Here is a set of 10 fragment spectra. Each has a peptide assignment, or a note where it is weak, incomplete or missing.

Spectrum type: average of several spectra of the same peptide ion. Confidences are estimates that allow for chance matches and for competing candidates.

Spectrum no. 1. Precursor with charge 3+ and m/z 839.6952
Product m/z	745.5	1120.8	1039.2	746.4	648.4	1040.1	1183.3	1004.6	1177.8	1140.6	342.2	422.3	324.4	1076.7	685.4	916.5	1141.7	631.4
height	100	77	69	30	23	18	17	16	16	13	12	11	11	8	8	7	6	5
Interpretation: YNYC[Carbamidomethyl]DDGWRFPQGLPPEC[Carbamidomethyl]SR
Assignment confidence: 0.90
Interpreted peaks: 422.3 y3, 631.4 y5-NH3, 648.4 y5, 745.5 y6, 746.4 y6 M+1, 1039.2 y17^2, 1120.8 y18^2, 1140.6 y10, 1141.7 y10 M+1, 1177.8 y19^2

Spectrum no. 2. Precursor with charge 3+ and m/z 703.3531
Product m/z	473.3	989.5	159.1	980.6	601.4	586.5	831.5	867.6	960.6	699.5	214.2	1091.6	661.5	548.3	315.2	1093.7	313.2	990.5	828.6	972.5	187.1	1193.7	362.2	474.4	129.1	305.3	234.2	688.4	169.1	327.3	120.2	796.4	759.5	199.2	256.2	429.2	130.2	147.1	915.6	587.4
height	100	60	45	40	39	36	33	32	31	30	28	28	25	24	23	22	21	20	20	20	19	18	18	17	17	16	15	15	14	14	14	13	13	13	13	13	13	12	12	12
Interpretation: WRFPTAN[Deamidated]DFGSEIIPASAK
Assignment confidence: 0.99
Interpreted peaks: 120.2 imm. F, 129.1 y1-H2O, 147.1 y1, 159.1 imm. W, 305.3 y3, 315.2 a2, 473.3 y5, 474.4 y5 M+1, 586.5 y6, 688.4 b5, 699.5 y7, 759.5 b6, 828.6 y8, 915.6 y9, 989.5 b8, 990.5 b8 M+1, 1193.7 b10

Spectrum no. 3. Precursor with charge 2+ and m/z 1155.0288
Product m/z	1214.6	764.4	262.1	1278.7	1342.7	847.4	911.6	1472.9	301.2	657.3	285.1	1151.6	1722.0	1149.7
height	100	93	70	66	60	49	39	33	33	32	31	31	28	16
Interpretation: VSWNTSYEQGVFM[Oxidation]SSTNISR
Assignment confidence: 0.90
Interpreted peaks: 262.1 y2, 657.3 b6-H2O, 764.4 y7, 911.6 y8, 1214.6 y11, 1342.7 y12, 1722.0 y15

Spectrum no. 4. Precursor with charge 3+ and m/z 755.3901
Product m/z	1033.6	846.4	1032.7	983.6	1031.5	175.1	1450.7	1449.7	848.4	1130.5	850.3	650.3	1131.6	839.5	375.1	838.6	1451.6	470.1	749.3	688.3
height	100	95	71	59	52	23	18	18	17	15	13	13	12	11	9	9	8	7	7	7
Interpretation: VVVDSSN[Deamidated]LGDFVGKPVFQAER
Assignment confidence: 0.99
Interpreted peaks: 175.1 y1, 375.1 y3, 650.3 y5, 839.5 y15^2, 846.4 y7, 983.6 y18^2, 1031.5 y9, 1033.6 y19^2, 1130.5 y10, 1131.6 y10 M+1, 1449.7 y13, 1450.7 y13 M+1

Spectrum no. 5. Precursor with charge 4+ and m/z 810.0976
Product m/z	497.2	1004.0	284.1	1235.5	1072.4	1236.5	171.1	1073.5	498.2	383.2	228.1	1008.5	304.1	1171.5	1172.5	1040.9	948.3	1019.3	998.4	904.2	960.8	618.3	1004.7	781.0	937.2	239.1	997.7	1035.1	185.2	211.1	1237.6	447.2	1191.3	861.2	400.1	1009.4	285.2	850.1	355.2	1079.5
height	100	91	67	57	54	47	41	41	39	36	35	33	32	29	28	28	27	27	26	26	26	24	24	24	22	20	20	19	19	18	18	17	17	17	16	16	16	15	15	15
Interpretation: VQEAVEAESHAQ[Deamidated]EEEAAASNHAAAEEEDER
Assignment confidence: 0.60
Other contenders: VQEAVEAESHAQEEEAAASN[Deamidated]HAAAEEEDER (0.25)
Interpreted peaks for the leading candidate: 211.1 b2-NH3, 228.1 b2, 304.1 y2, 400.1 a4, 850.1 y16^2, 948.3 y8, 1004.0 y28^3, 1019.3 y9, 1035.1 y19-H2O^2, 1079.5 y20^2, 1191.3 y22^2

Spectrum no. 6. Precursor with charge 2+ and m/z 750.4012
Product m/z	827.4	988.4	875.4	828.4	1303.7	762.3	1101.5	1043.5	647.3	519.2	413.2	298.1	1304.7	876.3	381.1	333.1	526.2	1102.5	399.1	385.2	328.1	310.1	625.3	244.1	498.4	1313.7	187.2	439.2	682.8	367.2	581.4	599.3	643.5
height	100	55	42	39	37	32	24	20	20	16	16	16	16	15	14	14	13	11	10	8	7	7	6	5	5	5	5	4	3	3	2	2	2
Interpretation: VPTTILIDQGEADK
Assignment confidence: 0.99
Interpreted peaks: 244.1 y2-H2O, 298.1 b3, 333.1 y3, 381.1 b4-H2O, 399.1 b4, 519.2 y5, 625.3 b6, 647.3 y6, 762.3 y7, 875.4 y8, 876.3 y8 M+1, 988.4 y9, 1101.5 y10, 1102.5 y10 M+1, 1303.7 y12, 1304.7 y12 M+1

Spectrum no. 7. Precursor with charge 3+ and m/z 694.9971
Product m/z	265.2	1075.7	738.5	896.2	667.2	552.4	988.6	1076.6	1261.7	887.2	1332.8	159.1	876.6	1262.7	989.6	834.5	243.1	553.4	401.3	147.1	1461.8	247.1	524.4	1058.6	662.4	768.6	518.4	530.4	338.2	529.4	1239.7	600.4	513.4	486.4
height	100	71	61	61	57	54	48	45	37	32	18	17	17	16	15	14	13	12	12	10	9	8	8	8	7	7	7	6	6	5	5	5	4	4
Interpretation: YEESLEAWSHLADIYTR
Assignment confidence: 0.99
Interpreted peaks: 147.1 b2^2, 159.1 imm. W, 265.2 a2, 529.4 y9-H2O^2, 552.4 y4, 553.4 y4 M+1, 667.2 y11^2 or y5, 738.5 y6, 834.5 y7-NH3, 887.2 y15-H2O^2, 896.2 y15^2, 988.6 y8, 989.6 y8 M+1, 1058.6 y9-NH3, 1075.7 y9, 1076.6 y9 M+1, 1261.7 y10, 1262.7 y10 M+1, 1332.8 y11, 1461.8 y12

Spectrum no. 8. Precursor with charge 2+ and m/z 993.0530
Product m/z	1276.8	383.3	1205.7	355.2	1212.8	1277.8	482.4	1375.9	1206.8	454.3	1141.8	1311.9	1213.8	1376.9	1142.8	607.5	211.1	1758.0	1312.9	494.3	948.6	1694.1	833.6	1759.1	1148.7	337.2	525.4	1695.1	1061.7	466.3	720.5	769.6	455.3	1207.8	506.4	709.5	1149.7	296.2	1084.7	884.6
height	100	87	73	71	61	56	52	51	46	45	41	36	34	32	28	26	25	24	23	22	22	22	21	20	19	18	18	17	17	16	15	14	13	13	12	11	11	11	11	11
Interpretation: VQPDGLVAGSLDLLTM[Oxidation]VLK
Assignment confidence: 0.99
Interpreted peaks: 211.1 b2-NH3, 506.4 y4, 607.5 y5, 709.5 b7, 720.5 y6, 833.6 y7, 948.6 y8, 1061.7 y9, 1148.7 y10, 1149.7 y10 M+1, 1205.7 y11, 1206.8 y11 M+1, 1276.8 y12, 1277.8 y12 M+1, 1375.9 y13, 1376.9 y13 M+1, 1758.0 y17, 1759.1 y17 M+1

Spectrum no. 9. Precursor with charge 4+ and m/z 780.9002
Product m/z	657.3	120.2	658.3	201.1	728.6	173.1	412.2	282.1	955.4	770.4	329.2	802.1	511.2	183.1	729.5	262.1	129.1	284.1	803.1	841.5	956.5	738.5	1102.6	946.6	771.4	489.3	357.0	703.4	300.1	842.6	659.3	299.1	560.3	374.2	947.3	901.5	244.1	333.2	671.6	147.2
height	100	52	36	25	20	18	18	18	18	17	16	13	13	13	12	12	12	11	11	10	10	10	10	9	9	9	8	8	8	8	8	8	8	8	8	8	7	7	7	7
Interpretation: VTVFQQPHYLQNFVQ[Deamidated]STFNALPADQVK
Assignment confidence: 0.35
Other contenders: VTVFQQPHYLQN[Deamidated]FVQSTFNALPADQVK (0.20); VTVFQQPHYLQ[Deamidated]NFVQSTFNALPADQVK (0.15); VTVFQQPHYLQNFVQSTFN[Deamidated]ALPADQVK (0.10)
Interpreted peaks for the leading candidate: 120.2 imm. F, 129.1 y1-H2O, 147.2 y1, 173.1 a2, 183.1 b2-H2O, 201.1 b2, 282.1 b3-H2O, 300.1 b3, 329.2 y6^2, 374.2 y3, 489.3 y4, 560.3 y5, 657.3 y6, 658.3 y6 M+1, 671.6 b11^2, 703.4 b6, 728.6 b12^2, 770.4 y7, 771.4 y7 M+1, 802.1 b13^2, 841.5 y8, 955.4 y9, 956.5 y9 M+1, 1102.6 y10

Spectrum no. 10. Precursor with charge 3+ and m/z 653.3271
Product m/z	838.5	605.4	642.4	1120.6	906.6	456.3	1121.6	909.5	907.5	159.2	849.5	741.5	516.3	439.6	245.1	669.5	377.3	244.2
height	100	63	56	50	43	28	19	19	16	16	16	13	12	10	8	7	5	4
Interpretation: VRDAYPFGVDPVWHGSR
Assignment confidence: 0.90
Interpreted peaks: 159.2 imm. W, 244.2 y2-H2O, 245.1 y2-NH3, 456.3 y4, 605.4 b5, 642.4 y5, 741.5 y6, 838.5 y7, 849.5 b7, 906.6 b8, 907.5 b8 M+1, 1120.6 b10, 1121.6 b10 M+1

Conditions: The sample derives from Zea mays. The technique used to fragment the peptides was HCD. Expect fragment mass errors of up to 0.5 m/z.